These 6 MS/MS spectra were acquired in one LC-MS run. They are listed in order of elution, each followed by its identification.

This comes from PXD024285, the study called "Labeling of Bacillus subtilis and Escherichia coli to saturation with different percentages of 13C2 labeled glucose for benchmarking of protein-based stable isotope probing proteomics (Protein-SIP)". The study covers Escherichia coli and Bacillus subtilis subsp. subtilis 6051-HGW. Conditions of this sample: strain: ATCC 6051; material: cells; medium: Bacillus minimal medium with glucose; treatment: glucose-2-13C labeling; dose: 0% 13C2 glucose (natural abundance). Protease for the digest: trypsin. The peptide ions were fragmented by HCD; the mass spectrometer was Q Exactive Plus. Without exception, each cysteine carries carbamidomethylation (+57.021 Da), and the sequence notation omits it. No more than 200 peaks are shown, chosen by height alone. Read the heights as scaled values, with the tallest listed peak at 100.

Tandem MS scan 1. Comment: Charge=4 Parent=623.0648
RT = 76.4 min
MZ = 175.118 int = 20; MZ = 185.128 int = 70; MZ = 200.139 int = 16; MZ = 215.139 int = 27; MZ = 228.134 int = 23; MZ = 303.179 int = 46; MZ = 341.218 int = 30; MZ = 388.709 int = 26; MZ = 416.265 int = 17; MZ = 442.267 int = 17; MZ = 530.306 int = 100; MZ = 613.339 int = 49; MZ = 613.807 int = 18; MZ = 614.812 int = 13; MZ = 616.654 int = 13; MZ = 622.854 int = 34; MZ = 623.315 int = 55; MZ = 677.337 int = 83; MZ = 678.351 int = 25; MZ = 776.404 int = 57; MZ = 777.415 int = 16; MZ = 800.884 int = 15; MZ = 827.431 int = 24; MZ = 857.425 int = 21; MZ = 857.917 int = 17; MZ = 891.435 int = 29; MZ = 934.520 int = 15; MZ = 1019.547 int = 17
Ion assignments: {"175.118": "y1", "303.179": "y2", "416.265": "y3", "530.306": "y4", "677.337": "y5", "776.404": "y6", "388.709": "y6^2", "891.435": "y7", "185.128": "b2", "857.425": "b15^2", "613.339": "y5-CH4SO", "200.139": "int NL-CO", "228.134": "int NL"}
Putative IDs:
#1 LAASLEEHVKEYDIDVM[+15.9949]NLQR	probable, 90%
Modifications: oxidation on M17
Precursor error: +1.3 ppm
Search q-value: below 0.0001
From protein: NADH dehydrogenase (ahpF, P42974)
Taxon: Bacillus subtilis

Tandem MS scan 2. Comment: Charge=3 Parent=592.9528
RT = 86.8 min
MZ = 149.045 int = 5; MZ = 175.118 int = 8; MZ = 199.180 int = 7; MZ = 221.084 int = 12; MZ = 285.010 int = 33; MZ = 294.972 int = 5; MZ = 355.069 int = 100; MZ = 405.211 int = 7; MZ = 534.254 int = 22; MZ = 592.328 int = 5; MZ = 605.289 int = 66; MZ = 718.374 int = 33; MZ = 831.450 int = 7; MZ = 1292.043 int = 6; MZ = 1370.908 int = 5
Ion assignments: {"175.118": "y1", "405.211": "y3", "534.254": "y4", "605.289": "y5", "718.374": "y6", "831.450": "y7"}
Putative IDs:
#1 AQTNEAMEALIAETER	probable, 90%
Modifications: none
Precursor error: +0.3 ppm
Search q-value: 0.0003
From protein: Amidohydrolase AmhX (amhX, P54983)
Taxon: Bacillus subtilis

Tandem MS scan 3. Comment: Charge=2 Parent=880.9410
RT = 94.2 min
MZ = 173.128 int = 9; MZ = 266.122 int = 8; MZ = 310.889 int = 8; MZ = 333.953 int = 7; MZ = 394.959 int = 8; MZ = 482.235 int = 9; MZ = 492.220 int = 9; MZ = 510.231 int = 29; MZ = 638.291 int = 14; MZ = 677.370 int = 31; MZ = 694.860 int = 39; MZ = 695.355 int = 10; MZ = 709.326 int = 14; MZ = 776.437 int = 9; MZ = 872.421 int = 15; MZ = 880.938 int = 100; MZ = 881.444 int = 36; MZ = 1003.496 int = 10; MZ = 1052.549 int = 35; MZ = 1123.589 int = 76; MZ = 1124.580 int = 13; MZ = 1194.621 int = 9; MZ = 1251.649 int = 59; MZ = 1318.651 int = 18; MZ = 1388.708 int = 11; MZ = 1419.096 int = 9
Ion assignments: {"677.370": "y6", "776.437": "y7", "1052.549": "y9", "1123.589": "y10", "1251.649": "y11", "1388.708": "y12", "694.860": "y12^2", "510.231": "b5", "638.291": "b6", "709.326": "b7", "492.220": "b5-H2O", "482.235": "a5", "872.421": "precursor-NH3^2", "880.938": "precursor^2", "881.444": "precursor^2 iso1"}
Putative IDs:
#1 GDSIHQAFEVAANFVR	probable, 90%
Modifications: none
Precursor error: +1.9 ppm
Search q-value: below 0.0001
From protein: Hydroxymethylpyrimidine/phosphomethylpyrimidine kinase (thiD, O31620)
Taxon: Bacillus subtilis

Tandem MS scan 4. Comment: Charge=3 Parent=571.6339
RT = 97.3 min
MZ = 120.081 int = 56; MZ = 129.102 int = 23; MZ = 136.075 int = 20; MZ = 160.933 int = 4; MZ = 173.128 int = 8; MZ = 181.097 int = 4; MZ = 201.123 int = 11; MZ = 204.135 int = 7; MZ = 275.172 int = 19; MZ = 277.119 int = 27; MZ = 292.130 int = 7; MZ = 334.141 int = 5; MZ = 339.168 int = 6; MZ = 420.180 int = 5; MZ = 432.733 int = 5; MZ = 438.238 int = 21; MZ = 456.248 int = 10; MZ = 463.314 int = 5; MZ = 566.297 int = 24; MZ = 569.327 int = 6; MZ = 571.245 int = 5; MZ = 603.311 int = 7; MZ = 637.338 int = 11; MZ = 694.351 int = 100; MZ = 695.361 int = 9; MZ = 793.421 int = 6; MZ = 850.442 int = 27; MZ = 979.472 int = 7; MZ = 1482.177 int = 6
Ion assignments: {"204.135": "y2", "275.172": "y3", "566.297": "y5", "637.338": "y6", "694.351": "y7", "793.421": "y8", "850.442": "y9", "201.123": "b2", "129.102": "y1-H2O", "339.168": "y7-NH3^2", "569.327": "b6-H2O", "173.128": "a2", "277.119": "int FE", "292.130": "int YQ", "334.141": "int FEG", "120.081": "F immonium", "136.075": "Y immonium"}
Putative IDs:
#1 ISLSSVFEGVGAYQAGK	secure, 99%
Modifications: none
Precursor error: +1.0 ppm
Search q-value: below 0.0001
From protein: Dihydroxy-acid dehydratase (ilvD, P51785)
Taxon: Bacillus subtilis

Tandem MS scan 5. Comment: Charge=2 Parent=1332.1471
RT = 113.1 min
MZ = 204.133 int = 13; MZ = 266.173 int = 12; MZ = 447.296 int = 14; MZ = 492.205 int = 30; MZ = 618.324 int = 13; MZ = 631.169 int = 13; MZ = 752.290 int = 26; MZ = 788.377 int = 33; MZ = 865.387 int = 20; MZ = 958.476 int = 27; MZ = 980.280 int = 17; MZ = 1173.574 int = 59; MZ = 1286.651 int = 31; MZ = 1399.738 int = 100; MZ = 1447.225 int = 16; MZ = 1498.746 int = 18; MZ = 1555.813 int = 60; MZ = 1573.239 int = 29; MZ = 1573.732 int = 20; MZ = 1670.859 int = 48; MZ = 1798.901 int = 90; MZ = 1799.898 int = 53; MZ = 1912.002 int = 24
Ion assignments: {"788.377": "y8", "958.476": "y10", "1173.574": "y12", "1286.651": "y13", "1399.738": "y14", "1555.813": "y16", "1670.859": "y17", "1798.901": "y19", "1912.002": "y20", "492.205": "b5", "752.290": "b7", "865.387": "b8", "1799.898": "y19 iso1"}
Putative IDs:
#1 DAAYAMELGADGVLLNTAVSGADDPVK	probable, 90%
Modifications: none
Precursor error: +0.0 ppm
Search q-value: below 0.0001
From protein: Thiazole synthase (thiG, O31618)
Taxon: Bacillus subtilis

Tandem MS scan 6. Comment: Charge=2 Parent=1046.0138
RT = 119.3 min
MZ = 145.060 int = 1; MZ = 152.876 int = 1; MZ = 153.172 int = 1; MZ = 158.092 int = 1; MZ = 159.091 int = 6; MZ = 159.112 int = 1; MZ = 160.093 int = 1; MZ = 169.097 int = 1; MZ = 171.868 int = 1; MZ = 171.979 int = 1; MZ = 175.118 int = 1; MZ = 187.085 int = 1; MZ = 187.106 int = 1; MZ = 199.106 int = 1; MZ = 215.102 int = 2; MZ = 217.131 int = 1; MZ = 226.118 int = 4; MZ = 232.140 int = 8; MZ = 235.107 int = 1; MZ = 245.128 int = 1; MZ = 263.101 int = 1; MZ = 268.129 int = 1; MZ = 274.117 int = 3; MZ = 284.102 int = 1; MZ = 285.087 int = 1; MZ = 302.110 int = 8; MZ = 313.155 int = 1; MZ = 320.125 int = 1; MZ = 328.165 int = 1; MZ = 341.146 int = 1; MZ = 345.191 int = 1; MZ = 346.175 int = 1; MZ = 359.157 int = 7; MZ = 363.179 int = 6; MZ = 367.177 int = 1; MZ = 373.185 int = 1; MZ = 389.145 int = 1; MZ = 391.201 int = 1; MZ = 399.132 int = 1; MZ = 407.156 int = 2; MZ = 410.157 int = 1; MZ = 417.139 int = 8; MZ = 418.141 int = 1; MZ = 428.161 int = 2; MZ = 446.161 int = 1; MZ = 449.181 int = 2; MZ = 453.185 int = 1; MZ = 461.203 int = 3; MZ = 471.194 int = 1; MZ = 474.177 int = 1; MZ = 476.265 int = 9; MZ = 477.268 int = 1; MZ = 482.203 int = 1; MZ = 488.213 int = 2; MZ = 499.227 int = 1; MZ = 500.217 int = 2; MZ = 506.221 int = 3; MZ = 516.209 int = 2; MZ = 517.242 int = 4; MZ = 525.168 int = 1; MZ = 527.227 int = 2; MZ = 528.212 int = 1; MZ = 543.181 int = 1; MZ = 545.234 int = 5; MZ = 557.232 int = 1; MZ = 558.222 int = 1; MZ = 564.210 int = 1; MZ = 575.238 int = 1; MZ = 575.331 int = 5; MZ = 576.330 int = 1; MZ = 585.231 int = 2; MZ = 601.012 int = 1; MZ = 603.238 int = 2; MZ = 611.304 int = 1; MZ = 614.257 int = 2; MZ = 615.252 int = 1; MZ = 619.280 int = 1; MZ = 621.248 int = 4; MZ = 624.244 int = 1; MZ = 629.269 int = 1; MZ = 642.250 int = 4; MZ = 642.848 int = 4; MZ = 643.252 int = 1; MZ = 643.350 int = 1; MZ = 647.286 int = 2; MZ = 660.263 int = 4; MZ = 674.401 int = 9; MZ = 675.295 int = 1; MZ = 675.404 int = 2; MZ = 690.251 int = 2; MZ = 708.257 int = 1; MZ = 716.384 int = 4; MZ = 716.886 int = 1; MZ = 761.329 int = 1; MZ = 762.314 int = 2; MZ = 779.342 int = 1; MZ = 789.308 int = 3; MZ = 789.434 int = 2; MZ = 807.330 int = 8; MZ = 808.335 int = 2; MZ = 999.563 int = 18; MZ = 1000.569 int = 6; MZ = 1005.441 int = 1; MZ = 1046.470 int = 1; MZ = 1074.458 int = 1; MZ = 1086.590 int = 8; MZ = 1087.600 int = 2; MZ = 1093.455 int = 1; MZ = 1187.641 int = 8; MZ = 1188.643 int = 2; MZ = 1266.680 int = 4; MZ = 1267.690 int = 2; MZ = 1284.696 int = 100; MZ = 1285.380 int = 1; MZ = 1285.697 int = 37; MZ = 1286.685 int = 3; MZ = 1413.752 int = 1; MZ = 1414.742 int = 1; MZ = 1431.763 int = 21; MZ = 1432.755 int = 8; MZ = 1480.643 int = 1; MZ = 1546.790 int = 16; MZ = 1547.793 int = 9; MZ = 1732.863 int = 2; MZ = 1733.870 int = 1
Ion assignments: {"175.118": "y1", "232.140": "y2", "363.179": "y3", "476.265": "y4", "575.331": "y5", "674.401": "y6", "789.434": "y7", "999.563": "y9", "1086.590": "y10", "1187.641": "y11", "1284.696": "y12", "642.848": "y12^2", "1431.763": "y13", "716.384": "y13^2", "1546.790": "y14", "1732.863": "y15", "145.060": "b2", "359.157": "b4", "545.234": "b5", "660.263": "b6", "807.330": "b7", "158.092": "y1-NH3", "1266.680": "y12-H2O", "1413.752": "y13-H2O", "1414.742": "y13-NH3", "226.118": "b3-H2O", "341.146": "b4-H2O", "527.227": "b5-H2O", "642.250": "b6-H2O", "1074.458": "b10-H2O", "517.242": "a5", "159.112": "int SV-CO", "169.097": "int SV-H2O", "187.106": "int SV", "199.106": "int PT", "215.102": "int VD", "217.131": "int FP-CO", "235.107": "int DF-CO", "245.128": "int FP", "263.101": "int DF", "274.117": "int DW-CO", "302.110": "int DW", "328.165": "int FPT-H2O", "346.175": "int FPT", "417.139": "int DWD", "449.181": "int WDF", "461.203": "int DFPT", "488.213": "int SVDW", "516.209": "int VDWD", "564.210": "int DWDF", "611.304": "int PTSPLD", "159.091": "W immonium", "160.093": "W immonium iso1", "418.141": "int DWD iso1", "477.268": "y4 iso1", "576.330": "y5 iso1", "643.252": "b6-H2O iso1", "643.350": "y12^2 iso1", "675.404": "y6 iso1", "716.886": "y13^2 iso1", "808.335": "b7 iso1", "1000.569": "y9 iso1", "1087.600": "y10 iso1", "1188.643": "y11 iso1", "1267.690": "y12-H2O iso1", "1285.697": "y12 iso1", "1432.755": "y13 iso1", "1547.793": "y14 iso1", "1733.870": "y15 iso1"}
Putative IDs:
#1 GSVDWDFPTSPLDVVLMGR	secure, 99%
Modifications: none
Precursor error: -0.6 ppm
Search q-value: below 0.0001
From protein: Manganese transport system ATP-binding protein MntB (mntB, O34338)
Taxon: Bacillus subtilis